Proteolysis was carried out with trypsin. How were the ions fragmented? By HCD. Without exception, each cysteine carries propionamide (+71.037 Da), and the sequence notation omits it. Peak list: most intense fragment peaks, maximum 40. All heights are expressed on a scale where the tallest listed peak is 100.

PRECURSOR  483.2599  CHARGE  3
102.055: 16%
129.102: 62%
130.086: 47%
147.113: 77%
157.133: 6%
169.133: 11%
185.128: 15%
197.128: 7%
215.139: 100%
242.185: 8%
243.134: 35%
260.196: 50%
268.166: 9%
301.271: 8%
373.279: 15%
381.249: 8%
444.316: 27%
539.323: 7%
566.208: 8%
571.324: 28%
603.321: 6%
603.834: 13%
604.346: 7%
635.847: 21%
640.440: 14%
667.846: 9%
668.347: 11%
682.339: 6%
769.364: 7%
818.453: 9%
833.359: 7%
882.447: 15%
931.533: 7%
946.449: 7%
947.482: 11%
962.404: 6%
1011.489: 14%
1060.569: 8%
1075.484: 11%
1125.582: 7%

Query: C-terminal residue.
Lysine (K)

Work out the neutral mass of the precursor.
The m/z less the proton mass (1.00728), all multiplied by 3, is 1446.758 Da.

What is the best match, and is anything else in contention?
LEDM[Oxidation]RM[Oxidation]PVALLK
Match probability: 99%

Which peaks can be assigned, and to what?
y1 = 147.11, y2 = 260.20, y3 = 373.28, y4 = 444.32, y6 = 640.44, y10(2+) = 603.32, y11(2+) = 667.85, b2 = 243.13, b9 = 1075.48, y1-H2O = 129.10, y1-NH3 = 130.09, y2-H2O = 242.19, y10-CH4SO(2+) = 571.32, y11-CH4SO(2+) = 635.85, b9-CH4SO = 1011.49, a2 = 215.14, internal AL-CO = 157.13, internal PV-CO = 169.13, internal AL = 185.13, internal PV = 197.13, internal PVA = 268.17, internal PVAL = 381.25, internal DM[Oxidation]RM[Oxidation] = 566.21, immonium E = 102.06, y11(2+) M+1 = 668.35

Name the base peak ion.
Identity of m/z 215.139: a2 - the first 2 residues (LE), charge 1+, minus CO.

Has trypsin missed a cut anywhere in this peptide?
Missed cleavages: 1; C-terminal to R5.

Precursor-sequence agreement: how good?
The deviation from the calculated m/z of 483.2598 is +0.3 ppm.

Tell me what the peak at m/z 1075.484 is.
The peak at m/z 1075.484 is b9: the first 9 residues (LEDMRMPVA), charge 1+.